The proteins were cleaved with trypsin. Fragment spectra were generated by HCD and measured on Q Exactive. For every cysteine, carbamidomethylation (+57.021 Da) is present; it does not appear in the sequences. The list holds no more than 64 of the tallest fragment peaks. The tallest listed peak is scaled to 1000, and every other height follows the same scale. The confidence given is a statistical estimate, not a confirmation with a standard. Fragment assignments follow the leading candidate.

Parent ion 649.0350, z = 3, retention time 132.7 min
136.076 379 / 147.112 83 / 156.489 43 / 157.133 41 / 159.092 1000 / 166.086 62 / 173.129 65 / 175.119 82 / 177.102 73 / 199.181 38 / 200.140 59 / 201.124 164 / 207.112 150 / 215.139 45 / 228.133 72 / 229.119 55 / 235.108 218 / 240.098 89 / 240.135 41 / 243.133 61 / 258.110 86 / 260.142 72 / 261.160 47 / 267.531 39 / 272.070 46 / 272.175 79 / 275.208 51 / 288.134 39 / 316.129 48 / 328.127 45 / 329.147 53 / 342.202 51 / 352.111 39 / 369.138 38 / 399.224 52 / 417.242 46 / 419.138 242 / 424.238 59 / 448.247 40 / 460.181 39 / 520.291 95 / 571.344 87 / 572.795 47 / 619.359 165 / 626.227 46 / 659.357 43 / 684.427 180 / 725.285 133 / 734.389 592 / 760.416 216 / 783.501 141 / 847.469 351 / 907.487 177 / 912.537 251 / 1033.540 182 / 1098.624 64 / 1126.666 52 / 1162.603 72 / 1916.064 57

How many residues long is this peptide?
It contains 16 residues.

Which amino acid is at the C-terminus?
The residue is lysine (K).

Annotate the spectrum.
y1 +K	147.112
y2 +K	275.208
y4 +NM	520.291
y5 +V	619.359
y6 +D	734.389
y7 +I	847.469
y7++	424.238
y8 +W	1033.540
y9 +E	1162.603
b2 +IS	201.124
b5 +LKE	571.344
b6 +L	684.427
b7 +V	783.501
b8 +E	912.537
b9 +W	1098.624
y9-H2O++	572.795
y15-H2O++	907.487
a2	173.129
EL-CO internal	215.139
VE internal	229.119
EL internal	243.133
MK internal	260.142
EW-CO internal	288.134
EW internal	316.129
DVN internal	329.147
ELV internal	342.202
W immonium	159.092

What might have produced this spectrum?
ISLKELVEWIDVNMKK - 99%

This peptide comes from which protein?
Reticulocalbin-3 (NEMVEDRAFT_v1g138173, A7SYP9), residues 43 to 58.

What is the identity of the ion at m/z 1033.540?
m/z: 1033.540 | Ion: y8 | Description: the last 8 residues (WIDVNMKK), charge 1+